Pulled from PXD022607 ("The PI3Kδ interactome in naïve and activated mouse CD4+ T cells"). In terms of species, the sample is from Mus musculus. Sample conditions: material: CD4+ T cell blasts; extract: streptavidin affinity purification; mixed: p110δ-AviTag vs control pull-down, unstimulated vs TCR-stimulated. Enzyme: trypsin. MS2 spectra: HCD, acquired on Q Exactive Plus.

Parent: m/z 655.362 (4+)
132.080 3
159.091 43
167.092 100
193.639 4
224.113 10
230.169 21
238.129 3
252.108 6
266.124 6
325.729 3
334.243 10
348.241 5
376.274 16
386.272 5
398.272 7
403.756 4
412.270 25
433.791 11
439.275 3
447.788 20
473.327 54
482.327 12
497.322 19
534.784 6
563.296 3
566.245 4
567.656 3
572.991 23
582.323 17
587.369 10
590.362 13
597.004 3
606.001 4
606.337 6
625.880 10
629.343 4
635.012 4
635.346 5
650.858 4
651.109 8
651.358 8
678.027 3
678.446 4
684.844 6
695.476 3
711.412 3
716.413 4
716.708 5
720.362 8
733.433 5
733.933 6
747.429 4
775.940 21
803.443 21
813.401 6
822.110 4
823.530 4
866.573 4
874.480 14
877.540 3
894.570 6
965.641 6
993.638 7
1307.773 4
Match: (tmt)-RIPVQAVWAGWGH(cam)ASENPK(tmt)
Reliability: 90%
Modifications: a TMT 6/10/11-plex tag on the N-terminus, carbamidomethylation on H13 and a TMT 6/10/11-plex tag on K19
Calculated monoisotopic mass: 2617.4283 Da
Precursor neutral mass: 2617.419 Da
Order not shown by the fragments: I2-V4
Peaks accounted for: 159.091 [immonium W]; 193.639 [b(1)++]; 224.113 [GH(cam)-CO internal]; 230.169 [intact tag]; 238.129 [H(cam)A-CO internal]; 252.108 [GH(cam) internal]; 266.124 [H(cam)A internal]; 348.241 [b(4)++]; 376.274 [y(1)]; 386.272 [b(1)]; 403.756 [b(5)-NH3++]; 412.270 [b(5)++]; 439.275 [b(6)-NH3++]; 447.788 [b(6)++]; 473.327 [y(2)]; 482.327 [b(2)-NH3]; 497.322 [b(7)++]; 534.784 [y(7)++]; 563.296 [y(8)++]; 582.323 [b(13)+++]; 587.369 [y(3)]; 590.362 [b(8)++]; 606.001 [b(14)+++]; 606.337 [b(14)+++ M+1]; 625.880 [b(9)++]; 635.012 [b(15)+++]; 635.346 [b(15)+++ M+1]; 650.858 [precursor-H2O++++]; 651.109 [precursor-NH3++++]; 651.358 [precursor-NH3++++ M+1]; 678.027 [b(16)+++]; 678.446 [b(4)-NH3]; 684.844 [y(10)++]; 695.476 [b(4)]; 716.413 [y(4)]; 720.362 [y(11)++]; 747.429 [b(11)++]; 775.940 [b(12)++]; 803.443 [y(5)]; 813.401 [y(12)++]; 823.530 [b(5)]; 866.573 [a(6)]; 874.480 [y(6)]; 877.540 [b(6)-NH3]; 894.570 [b(6)]; 965.641 [a(7)]; 993.638 [b(7)]; 1307.773 [b(10)]